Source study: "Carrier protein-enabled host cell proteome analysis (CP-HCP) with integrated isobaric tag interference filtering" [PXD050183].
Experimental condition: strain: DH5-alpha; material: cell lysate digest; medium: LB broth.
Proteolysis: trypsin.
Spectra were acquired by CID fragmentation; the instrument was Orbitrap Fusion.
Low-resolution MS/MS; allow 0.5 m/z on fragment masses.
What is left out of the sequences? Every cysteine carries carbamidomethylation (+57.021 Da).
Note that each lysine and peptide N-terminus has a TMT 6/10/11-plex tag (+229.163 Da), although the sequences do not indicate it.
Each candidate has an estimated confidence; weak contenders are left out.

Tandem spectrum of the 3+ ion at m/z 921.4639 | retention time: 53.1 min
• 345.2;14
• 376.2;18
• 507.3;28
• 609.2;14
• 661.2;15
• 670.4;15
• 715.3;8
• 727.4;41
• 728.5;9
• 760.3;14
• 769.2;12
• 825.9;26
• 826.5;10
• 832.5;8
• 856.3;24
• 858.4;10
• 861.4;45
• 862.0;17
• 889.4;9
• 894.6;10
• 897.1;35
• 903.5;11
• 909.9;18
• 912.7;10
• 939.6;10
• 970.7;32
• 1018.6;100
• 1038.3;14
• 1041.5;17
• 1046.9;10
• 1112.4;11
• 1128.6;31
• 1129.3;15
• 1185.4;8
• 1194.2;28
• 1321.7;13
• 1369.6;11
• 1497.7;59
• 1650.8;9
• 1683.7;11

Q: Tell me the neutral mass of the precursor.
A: Evaluating 3 × (m/z − 1.00728) gives 2761.370 Da.

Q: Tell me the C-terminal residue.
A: That is lysine (K).

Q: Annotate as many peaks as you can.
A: {"y1": 376.2, "y2": 507.3, "y3": 670.4, "y4": 727.4, "y6": 970.7, "y7": 1041.5, "y8": 1112.4, "b9": 1321.7, "b11^2+": 769.2, "b12": 1650.8, "b12^2+": 825.9, "b13^2+": 861.4, "b14^2+": 897.1, "b16^2+": 1018.6, "b17^2+": 1046.9, "b18^2+": 1128.6, "b19^2+": 1194.2, "b11-H2O^2+": 760.3, "y4 13C": 728.5}

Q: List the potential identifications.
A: {"MQQQLGDQYSELAANEGYMK": "confident, 99%"}

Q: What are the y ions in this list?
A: y1, y2, y3, y4, y6, y7 and y8.